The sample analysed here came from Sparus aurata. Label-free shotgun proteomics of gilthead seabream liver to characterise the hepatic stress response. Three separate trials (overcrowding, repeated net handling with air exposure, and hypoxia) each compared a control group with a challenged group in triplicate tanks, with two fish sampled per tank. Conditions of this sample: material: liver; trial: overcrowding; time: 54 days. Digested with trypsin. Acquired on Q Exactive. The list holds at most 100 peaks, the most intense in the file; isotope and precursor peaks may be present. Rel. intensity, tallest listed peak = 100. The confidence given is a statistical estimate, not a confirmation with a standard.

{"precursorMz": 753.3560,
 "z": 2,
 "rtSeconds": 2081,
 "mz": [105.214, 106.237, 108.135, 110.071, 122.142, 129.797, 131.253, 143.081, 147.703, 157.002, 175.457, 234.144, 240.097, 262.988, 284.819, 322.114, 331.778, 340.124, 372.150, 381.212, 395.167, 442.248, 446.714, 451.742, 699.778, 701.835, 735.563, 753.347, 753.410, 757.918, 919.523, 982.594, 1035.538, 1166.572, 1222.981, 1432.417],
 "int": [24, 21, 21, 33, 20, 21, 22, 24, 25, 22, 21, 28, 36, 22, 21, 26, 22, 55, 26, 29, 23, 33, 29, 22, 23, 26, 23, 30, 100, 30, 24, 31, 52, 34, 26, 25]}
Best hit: SDHMTSNSTSLLGR, probability 60%
Fragment assignments:
110.071 imm H
322.114 b3-H2O
340.124 b3
1035.538 y10
1166.572 y11